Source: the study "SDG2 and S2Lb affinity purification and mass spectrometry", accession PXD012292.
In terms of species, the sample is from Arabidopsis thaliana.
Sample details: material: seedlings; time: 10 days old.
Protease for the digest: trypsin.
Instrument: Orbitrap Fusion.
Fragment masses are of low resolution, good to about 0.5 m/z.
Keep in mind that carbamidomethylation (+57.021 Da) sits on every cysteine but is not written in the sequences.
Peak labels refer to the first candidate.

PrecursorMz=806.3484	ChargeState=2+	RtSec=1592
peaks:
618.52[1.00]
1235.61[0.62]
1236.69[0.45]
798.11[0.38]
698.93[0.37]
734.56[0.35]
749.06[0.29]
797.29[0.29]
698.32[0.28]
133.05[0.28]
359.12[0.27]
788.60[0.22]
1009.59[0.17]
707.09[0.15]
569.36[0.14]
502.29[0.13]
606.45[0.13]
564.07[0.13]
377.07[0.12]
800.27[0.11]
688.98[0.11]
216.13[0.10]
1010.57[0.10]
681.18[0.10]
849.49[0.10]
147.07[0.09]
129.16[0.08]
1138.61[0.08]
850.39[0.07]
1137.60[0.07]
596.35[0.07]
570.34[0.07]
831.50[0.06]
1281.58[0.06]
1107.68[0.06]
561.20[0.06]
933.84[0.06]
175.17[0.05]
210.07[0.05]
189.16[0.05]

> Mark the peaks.
129.16 (y_1-H2O), 147.07 (y_1), 189.16 (a_2), 359.12 (b_3-H2O), 377.07 (b_3), 606.45 (y_5), 618.52 (y_11^2+), 698.32 (y_12^2+), 734.56 (y_7), 749.06 (y_13^2+), 797.29 (p-H2O^2+), 831.50 (y_8-H2O), 849.49 (y_8), 1009.59 (y_9), 1010.57 (y_9 isotope), 1138.61 (y_10), 1235.61 (y_11), 1236.69 (y_11 isotope), 1281.58 (a_12)

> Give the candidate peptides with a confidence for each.
DTCPECDGAGFVRK
P(correct): 99%